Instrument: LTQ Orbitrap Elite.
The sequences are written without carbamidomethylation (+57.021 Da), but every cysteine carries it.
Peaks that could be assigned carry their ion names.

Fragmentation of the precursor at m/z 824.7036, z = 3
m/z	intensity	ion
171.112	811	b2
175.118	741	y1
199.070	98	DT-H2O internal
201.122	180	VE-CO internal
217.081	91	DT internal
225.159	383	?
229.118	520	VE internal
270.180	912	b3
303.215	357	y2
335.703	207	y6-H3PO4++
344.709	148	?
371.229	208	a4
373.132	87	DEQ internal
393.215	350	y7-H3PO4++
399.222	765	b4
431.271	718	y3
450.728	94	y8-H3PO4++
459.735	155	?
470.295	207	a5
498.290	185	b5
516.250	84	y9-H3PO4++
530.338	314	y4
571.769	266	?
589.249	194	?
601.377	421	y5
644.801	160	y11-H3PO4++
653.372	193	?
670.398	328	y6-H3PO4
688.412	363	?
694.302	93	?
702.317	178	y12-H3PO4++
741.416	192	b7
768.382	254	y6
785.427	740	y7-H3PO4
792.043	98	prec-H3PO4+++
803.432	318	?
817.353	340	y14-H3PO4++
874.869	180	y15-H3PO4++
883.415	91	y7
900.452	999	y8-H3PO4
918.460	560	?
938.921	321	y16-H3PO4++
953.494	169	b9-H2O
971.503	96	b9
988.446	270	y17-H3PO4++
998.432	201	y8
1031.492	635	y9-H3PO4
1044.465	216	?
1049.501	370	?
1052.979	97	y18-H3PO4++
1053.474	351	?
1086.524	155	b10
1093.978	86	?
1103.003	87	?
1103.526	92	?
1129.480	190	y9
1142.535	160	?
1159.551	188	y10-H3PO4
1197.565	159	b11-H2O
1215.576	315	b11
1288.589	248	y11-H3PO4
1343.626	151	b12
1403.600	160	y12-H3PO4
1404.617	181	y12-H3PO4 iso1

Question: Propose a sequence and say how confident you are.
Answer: {"GLVEVKDTEDEQMDDS[Phospho]AVQKR": "very high"}

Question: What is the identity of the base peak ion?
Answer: m/z 900.452, ion y8-H3PO4, the last 8 residues (DDSAVQKR), charge 1+ after loss of phosphoric acid.